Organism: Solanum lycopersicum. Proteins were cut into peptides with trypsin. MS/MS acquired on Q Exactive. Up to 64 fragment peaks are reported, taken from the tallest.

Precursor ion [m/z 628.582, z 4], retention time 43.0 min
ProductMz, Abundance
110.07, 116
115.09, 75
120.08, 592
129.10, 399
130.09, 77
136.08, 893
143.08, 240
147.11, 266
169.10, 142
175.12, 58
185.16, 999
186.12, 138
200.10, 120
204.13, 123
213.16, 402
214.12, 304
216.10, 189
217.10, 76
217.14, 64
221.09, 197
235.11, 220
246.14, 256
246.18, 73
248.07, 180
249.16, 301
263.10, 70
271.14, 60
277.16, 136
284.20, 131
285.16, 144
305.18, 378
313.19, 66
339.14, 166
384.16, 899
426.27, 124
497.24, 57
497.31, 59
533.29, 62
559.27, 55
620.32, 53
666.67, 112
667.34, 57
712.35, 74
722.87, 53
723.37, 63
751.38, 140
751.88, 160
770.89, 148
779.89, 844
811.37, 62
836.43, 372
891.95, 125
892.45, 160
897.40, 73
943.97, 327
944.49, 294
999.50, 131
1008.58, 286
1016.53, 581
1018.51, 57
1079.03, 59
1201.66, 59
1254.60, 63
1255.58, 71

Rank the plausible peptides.
LVAAAAQSQLGGGGEGKPKEELDTGK
Reliability: 99%

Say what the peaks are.
- 115.09: int(AA-28)
- 129.10: y1-18
- 130.09: y1-17
- 143.08: int(AA)
- 147.11: y1
- 185.16: a2
- 186.12: y2-18
- 200.10: int(AQ)
- 204.13: y2
- 213.16: b2
- 214.12: int(AAA)
- 216.10: int(QS)
- 271.14: int(AAQ)
- 284.20: b3
- 285.16: int(AAAA)
- 305.18: y3
- 313.19: int(VAAA)
- 426.27: b5
- 497.31: b6
- 533.29: y5
- 712.35: int(PKEELD)
- 722.87: y14(2+)
- 723.37: y14(2+)+i
- 751.38: y15(2+)
- 751.88: y15(2+)+i
- 770.89: y16-18(2+)
- 779.89: y16(2+)
- 836.43: y17(2+)
- 891.95: y18-17(2+)
- 892.45: y18-17(2+)+i
- 943.97: y19(2+)
- 999.50: y9-17
- 1016.53: y9

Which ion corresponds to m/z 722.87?
The annotation at m/z 722.87 is y14(2+), which stands for the last 14 residues (GGEGKPKEELDTGK), charge 2+.